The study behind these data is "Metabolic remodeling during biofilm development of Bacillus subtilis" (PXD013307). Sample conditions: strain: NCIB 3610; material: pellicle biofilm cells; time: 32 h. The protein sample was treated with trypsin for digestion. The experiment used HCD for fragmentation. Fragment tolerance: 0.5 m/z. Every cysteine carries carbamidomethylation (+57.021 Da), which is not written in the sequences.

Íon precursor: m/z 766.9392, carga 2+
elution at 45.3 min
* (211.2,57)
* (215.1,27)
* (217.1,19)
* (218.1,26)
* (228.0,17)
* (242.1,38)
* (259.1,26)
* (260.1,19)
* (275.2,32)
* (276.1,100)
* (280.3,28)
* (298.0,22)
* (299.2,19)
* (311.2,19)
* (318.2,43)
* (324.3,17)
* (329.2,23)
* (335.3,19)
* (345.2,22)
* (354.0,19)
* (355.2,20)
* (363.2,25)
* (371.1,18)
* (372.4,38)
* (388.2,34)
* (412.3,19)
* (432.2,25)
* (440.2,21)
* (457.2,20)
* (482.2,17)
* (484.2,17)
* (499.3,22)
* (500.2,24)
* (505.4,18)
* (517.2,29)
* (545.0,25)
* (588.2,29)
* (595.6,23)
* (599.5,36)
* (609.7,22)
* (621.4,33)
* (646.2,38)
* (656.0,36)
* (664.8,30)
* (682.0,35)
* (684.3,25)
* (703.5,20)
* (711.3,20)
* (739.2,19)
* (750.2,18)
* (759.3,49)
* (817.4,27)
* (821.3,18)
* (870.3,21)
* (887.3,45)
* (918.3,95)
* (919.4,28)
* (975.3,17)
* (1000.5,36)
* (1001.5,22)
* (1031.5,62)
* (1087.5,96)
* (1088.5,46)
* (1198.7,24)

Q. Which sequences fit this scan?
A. GIFQSLQIEELKK (confidence 99%)

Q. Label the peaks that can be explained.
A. y2 = 275.2 | b3 = 318.2 | y3-NH3 or y6-H2O++ = 371.1 | y3 = 388.2 | y4-NH3 = 500.2 | y4 = 517.2 | b6 or y5 = 646.2 | y11++ = 682.0 | y6 = 759.3 | b8-NH3 or y7-NH3 = 870.3 | y7 = 887.3 | y8 = 1000.5 | y8 M+1 = 1001.5 | y9 = 1087.5 | y9 M+1 = 1088.5

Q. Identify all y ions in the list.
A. y2, y3, y4, y6, y7, y8, y9 and y11.

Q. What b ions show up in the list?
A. b3.